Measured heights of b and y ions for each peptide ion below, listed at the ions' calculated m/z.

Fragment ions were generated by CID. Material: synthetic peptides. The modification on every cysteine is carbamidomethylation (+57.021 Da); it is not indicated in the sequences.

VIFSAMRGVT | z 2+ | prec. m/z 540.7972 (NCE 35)
213.160 13 b2
276.155 2 y3
360.228 5 b3
361.187 1 y7^2
432.257 10 y4
434.721 21 y8^2
447.260 5 b4
481.268 100 b9^2
491.263 1 y9^2
518.297 11 b5
563.297 19 y5
634.334 9 y6
649.338 3 b6
721.366 14 y7
805.439 10 b7
862.460 11 b8
868.435 51 y8
961.529 42 b9

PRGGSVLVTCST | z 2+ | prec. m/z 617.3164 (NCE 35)
207.098 2 y2
254.161 2 b2
334.198 4 b7^2
367.128 11 y3
368.204 1 b4
383.732 7 b8^2
434.256 7 b9^2
455.236 5 b5
468.176 28 y4
514.271 12 b10^2
554.305 19 b6
557.787 86 b11^2
567.244 44 y5
568.790 20 y11^2
667.389 35 b7
680.328 6 y6
766.457 100 b8
779.397 1 y7
866.429 1 y8
867.505 26 b9
980.472 1 y10
1027.535 6 b10

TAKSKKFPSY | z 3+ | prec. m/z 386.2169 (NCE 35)
173.092 14 b2
182.081 54 y1
258.661 4 b5^2
269.113 7 y2
301.187 3 b3
321.168 1 y5^2
322.708 8 b6^2
366.166 19 y3
396.242 7 b7^2
428.732 8 y7^2
444.769 14 b8^2
488.285 100 b9^2
492.779 61 y8^2
513.234 7 y4
516.314 3 b5
528.298 44 y9^2
641.329 5 y5
791.477 1 b7
856.456 2 y7

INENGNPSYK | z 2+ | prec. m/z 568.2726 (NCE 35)
228.134 33 b2
310.176 11 y2
357.177 24 b3
390.188 2 y7^2
397.208 9 y3
454.709 20 y8^2
471.220 11 b4
494.261 100 y4
511.731 38 y9^2
528.241 9 b5
608.304 20 y5
642.284 18 b6
665.325 42 y6
739.337 2 b7
779.368 55 y7
826.369 2 b8
908.411 96 y8
989.432 9 b9
1022.454 16 y9